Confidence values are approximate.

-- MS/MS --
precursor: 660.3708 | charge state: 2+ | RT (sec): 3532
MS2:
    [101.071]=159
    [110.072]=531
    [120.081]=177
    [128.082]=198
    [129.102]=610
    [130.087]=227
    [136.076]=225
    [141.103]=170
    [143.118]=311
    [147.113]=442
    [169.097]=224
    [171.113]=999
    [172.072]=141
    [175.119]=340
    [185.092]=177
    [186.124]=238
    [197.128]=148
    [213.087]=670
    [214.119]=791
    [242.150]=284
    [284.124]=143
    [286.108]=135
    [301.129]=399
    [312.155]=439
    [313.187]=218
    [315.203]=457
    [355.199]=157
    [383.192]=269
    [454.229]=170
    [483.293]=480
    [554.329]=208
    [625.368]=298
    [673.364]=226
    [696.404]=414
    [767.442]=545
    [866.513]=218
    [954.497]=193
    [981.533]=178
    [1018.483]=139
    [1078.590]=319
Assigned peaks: 171.113 b2, 214.119 int AAA, 213.087 int PD, 129.102 y1-H2O, 767.442 y9, 483.293 y5, 315.203 y3, 147.113 y1, 312.155 int PDV, 696.404 y8, 1078.590 y12, 143.118 a2, 625.368 y7, 242.150 b3, 383.192 int APDV, 130.087 y1-NH3, 169.097 int AP, 313.187 y7 2+, 866.513 y10, 554.329 y6, 981.533 y11, 185.092 int PD-CO, 141.103 int AP-CO, 454.229 b5, 284.124 int APD
Sequence: VAAPDVAAAAPAPAK [firm, 99%]
Molecular formula: C59H98N16O18
Calculated mass: 1318.7245 Da
Error: +1.9 ppm
Explained intensity: 73%
Bond coverage: 11 of 14
Protein: H15 domain-containing protein (H0ZGA3)
Organism: Taeniopygia guttata
Measured neutral mass: 1318.727 Da
Specificity: one end was not made by the enzyme

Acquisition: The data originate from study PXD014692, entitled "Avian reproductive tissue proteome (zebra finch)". Organism(s): Taeniopygia guttata. The study characterises the germline-restricted chromosome (GRC) of the zebra finch and tests whether GRC-linked gene paralogs are translated. Testes from seven males and ovaries from two females were analysed by gel-fractionated shotgun proteomics, searching for peptides specific to GRC-linked versus autosomal paralogs. Sample conditions: run type: fraction series; extract: RIPA buffer protein extract, SDS-PAGE in-gel tryptic digest. Proteins were proteolysed with trypsin. Tandem mass spectra were obtained on Q Exactive by means of HCD fragmentation.